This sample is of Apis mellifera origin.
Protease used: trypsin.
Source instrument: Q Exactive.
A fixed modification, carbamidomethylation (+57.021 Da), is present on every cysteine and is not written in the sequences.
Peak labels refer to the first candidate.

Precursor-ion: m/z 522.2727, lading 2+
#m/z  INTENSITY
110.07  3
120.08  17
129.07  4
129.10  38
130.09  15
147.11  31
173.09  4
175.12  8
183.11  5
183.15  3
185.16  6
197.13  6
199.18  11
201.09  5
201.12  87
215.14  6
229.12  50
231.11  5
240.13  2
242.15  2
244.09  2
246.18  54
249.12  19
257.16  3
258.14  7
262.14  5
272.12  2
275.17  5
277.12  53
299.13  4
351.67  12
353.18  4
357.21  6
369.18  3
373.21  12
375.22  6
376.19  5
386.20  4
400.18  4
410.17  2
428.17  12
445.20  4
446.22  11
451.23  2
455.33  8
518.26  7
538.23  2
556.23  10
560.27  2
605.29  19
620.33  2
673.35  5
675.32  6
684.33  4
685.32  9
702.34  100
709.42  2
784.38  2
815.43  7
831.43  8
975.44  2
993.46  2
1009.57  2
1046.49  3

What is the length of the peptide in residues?
9 residues in total.

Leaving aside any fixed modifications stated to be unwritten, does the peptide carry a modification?
No, there is none to report.

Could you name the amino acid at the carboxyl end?
The residue is lysine (K).

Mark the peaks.
- y1, 147.11
- y2, 275.17
- y4, 518.26
- y5, 605.29
- y6, 702.34
- y6^2, 351.67
- y7, 815.43
- b2, 229.12
- y1-18, 129.10
- y1-17, 130.09
- y2-18, 257.16
- y2-17, 258.14
- y3-18, 386.20
- y6-18, 684.33
- y6-17, 685.32
- a2, 201.12
- int NE, 244.09
- int PSN, 299.13
- int PSNE, 428.17
- int PSNEQ, 556.23

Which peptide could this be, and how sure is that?
DLLPSNEQK
Confidence: very high
Close rivals: none close